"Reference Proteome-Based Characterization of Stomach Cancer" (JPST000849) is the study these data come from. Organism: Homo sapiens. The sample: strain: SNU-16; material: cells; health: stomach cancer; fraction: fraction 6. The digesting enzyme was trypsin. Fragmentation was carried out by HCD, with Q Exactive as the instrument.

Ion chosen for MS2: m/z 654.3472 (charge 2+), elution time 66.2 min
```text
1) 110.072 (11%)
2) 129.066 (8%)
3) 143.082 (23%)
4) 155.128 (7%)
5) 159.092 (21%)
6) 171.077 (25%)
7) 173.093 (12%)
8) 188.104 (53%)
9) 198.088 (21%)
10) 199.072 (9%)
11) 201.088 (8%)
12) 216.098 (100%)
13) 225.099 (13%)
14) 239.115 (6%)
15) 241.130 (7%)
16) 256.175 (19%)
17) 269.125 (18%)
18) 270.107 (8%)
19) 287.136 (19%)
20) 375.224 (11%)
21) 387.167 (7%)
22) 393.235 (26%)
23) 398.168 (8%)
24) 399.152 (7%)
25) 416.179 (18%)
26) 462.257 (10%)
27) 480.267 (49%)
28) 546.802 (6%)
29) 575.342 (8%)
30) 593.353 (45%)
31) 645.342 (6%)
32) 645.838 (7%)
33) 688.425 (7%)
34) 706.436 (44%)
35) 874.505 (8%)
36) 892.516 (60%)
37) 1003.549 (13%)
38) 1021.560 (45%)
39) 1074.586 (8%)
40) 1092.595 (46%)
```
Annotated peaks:
m/z 155.13: y1
m/z 256.18: y2
m/z 393.24: y3
m/z 480.27: y4
m/z 593.35: y5
m/z 706.44: y6
m/z 892.52: y7
m/z 1021.56: y8
m/z 1092.60: y9
m/z 546.80: y9 2+
m/z 216.10: b2
m/z 287.14: b3
m/z 416.18: b4
m/z 375.22: y3-H2O
m/z 462.26: y4-H2O
m/z 575.34: y5-H2O
m/z 688.43: y6-H2O
m/z 874.51: y7-H2O
m/z 1003.55: y8-H2O
m/z 1074.59: y9-H2O
m/z 198.09: b2-H2O
m/z 199.07: b2-NH3
m/z 269.13: b3-H2O
m/z 270.11: b3-NH3
m/z 398.17: b4-H2O
m/z 399.15: b4-NH3
m/z 188.10: a2
m/z 645.34: parent-H2O 2+
m/z 645.84: parent-NH3 2+
m/z 173.09: int TA
m/z 201.09: int AE
m/z 225.10: int SH
m/z 239.12: int HT
m/z 387.17: int AEW
m/z 110.07: immonium H
m/z 159.09: immonium W
Best candidate: NTAEWLLSHTK(+8) - 99%
Theoretical neutral mass: 1306.6761 Da
Mass error: +2.9 ppm
Share of listed intensity explained: 92%
Backbone bonds with an ion: 9 of 10
Protein: Purine nucleoside phosphorylase (PNP, P00491)
Location: 12-22
Species: Homo sapiens
Measured neutral mass: 1306.680 Da
Residues the ladder does not order: N1-T2